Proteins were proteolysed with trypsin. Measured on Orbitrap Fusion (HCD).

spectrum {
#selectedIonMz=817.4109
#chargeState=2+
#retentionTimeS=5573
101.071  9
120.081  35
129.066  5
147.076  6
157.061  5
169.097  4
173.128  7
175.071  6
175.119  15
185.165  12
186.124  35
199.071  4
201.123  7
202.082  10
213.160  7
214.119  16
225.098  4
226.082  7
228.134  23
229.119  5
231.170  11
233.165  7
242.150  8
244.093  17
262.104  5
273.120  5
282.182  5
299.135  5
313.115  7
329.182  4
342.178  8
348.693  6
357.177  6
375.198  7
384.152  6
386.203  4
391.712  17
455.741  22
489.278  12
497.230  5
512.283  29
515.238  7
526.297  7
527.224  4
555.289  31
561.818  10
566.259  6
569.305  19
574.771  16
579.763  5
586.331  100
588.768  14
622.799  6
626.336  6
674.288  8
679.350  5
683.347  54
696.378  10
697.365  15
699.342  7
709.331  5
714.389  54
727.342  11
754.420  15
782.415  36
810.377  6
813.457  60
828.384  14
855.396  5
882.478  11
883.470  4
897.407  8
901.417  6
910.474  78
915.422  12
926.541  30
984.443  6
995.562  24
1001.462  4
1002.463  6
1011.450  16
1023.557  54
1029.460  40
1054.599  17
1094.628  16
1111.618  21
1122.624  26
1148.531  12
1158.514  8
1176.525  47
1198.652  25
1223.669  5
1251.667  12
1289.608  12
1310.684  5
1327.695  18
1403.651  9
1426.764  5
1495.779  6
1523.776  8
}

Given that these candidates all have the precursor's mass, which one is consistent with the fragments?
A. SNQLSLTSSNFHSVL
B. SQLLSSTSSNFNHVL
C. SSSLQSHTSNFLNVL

C. b and y ions matched in the spectrum: 3 for A, 3 for B and 12 for C.

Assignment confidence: 0.99
Peak labels: 1176.525 = b11 | 1029.460 = b10 | 120.081 = Imm-F | 244.093 = b3-H2O | 1011.450 = b10-H2O | 828.384 = b8 | 588.768 = b11^2+ | 1289.608 = b12 | 915.422 = b9 | 1148.531 = a11 | 727.342 = b7 | 231.170 = y2 | 1403.651 = b13 | 101.071 = Imm-Q | 897.407 = b9-H2O | 1158.514 = b11-H2O | 699.342 = a7 | 515.238 = b10^2+ | 213.160 = y2-H2O | 357.177 = b4-H2O | 810.377 = b8-H2O | 147.076 = a2 | 175.071 = b2 | 709.331 = b7-H2O | 579.763 = b11-H2O^2+ | 262.104 = b3 | 157.061 = b2-H2O | 329.182 = internal SLQ | 1001.462 = a10